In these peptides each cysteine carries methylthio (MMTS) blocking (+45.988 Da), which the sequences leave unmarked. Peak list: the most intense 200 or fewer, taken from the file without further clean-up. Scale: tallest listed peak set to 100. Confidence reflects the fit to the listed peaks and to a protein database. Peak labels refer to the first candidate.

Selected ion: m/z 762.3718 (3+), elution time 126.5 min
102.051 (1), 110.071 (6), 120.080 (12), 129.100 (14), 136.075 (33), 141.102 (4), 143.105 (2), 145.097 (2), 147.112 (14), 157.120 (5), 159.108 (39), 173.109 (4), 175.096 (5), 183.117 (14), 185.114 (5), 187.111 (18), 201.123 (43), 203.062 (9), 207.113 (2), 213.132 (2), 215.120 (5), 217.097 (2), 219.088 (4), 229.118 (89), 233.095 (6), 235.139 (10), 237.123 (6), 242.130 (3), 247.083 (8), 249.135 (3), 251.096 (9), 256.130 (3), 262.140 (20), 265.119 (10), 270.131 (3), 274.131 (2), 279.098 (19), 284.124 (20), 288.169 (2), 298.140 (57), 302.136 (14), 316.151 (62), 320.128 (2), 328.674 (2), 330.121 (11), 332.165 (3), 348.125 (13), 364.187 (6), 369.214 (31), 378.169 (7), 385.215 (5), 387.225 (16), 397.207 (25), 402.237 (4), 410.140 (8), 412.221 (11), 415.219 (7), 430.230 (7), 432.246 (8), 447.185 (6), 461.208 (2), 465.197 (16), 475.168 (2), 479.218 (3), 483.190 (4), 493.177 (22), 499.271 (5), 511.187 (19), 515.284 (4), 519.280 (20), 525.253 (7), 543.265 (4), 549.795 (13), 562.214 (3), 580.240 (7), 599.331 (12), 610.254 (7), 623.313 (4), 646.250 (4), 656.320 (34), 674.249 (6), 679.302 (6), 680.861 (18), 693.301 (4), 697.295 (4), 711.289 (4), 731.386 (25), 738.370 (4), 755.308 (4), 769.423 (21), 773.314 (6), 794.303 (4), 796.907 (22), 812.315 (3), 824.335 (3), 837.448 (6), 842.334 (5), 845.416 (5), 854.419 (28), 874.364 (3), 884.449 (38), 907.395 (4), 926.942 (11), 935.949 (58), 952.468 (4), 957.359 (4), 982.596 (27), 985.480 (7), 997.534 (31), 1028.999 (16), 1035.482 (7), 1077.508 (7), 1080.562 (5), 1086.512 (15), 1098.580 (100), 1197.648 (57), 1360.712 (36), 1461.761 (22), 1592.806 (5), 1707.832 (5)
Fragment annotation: y1 = 147.112, y2 = 262.140, y4 = 432.246, y5 = 519.280, y6^2 = 328.674, y7 = 769.423, y7^2 = 385.215, y8 = 884.449, y9 = 997.534, y9^2 = 499.271, y10 = 1098.580, y10^2 = 549.795, y11 = 1197.648, y11^2 = 599.331, y12 = 1360.712, y12^2 = 680.861, y13 = 1461.761, y13^2 = 731.386, y14 = 1592.806, y14^2 = 796.907, y15 = 1707.832, y15^2 = 854.419, y16^2 = 935.949, y17^2 = 985.480, y18^2 = 1028.999, y19^2 = 1086.512, b2 = 229.118, b3 = 316.151, b4 = 415.219, y10-H2O = 1080.562, y15-H2O^2 = 845.416, y16-H2O^2 = 926.942, y19-H2O^2 = 1077.508, b3-H2O = 298.140, b4-H2O = 397.207, b8-H2O = 907.395, a2 = 201.123, a4 = 387.225, internal MT = 233.095, internal TY-CO = 237.123, internal TY = 265.119, internal YD = 279.098, internal DSV-H2O = 284.124, internal DSV = 302.136, internal DMT = 348.125, internal TYV = 364.187, internal VYD = 378.169, internal YDM = 410.140, internal DSVY = 465.197, internal YDMT = 511.187, immonium H = 110.071, immonium Y = 136.075
Top hit: IDSVYDMTYVTLDIHSAVDK
Est. probability: 99%
Modified residues: none
Elemental formula: C101H157N23O35S
Share of listed intensity explained: 70%
Organism: Heligmosomoides polygyrus

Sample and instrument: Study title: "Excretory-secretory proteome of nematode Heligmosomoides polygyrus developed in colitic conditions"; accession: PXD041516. Biological source: Heligmosomoides polygyrus bakeri. The digestion used trypsin. The measurements were made on LTQ Orbitrap Elite.